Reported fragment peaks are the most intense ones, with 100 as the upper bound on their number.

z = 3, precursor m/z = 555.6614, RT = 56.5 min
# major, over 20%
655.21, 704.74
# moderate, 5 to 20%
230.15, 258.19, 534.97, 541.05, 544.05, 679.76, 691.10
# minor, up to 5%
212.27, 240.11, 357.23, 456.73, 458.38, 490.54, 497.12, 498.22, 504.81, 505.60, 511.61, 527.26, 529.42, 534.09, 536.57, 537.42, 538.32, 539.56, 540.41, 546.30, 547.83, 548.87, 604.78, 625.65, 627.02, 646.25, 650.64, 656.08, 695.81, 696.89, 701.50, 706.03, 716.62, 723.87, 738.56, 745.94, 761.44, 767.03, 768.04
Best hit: (+57.02)-SLVTLDGGKLIHVQK
Certainty: medium, 80%
Could also be: none in contention
Precursor neutral mass: 1663.962 Da
Fragment matches:
| m/z | ion |
|---|---|
| 490.54 | y9++ |
| 547.83 | y10++ |
| 655.21 | y12++ |
| 704.74 | y13++ |
| 230.15 | a2 |

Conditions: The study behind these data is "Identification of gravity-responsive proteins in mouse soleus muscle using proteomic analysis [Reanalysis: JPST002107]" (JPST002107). The origin of the sample is Mus musculus. Proteomic study of mouse soleus muscle under altered gravity (spaceflight, hypergravity and hindlimb unloading) to find gravity-responsive proteins linked to muscle and bone loss. Muscles from male C57BL/6J mice were analysed against matched controls, and soluble and insoluble protein fractions appear to have been measured separately. Experimental condition: strain: C57BL/6J; material: soleus muscle; treatment: hypergravity. The protein sample was treated with trypsin for digestion. Note that the instrument was LTQ Orbitrap Elite. The fragment scans are low resolution (about ±0.5 m/z).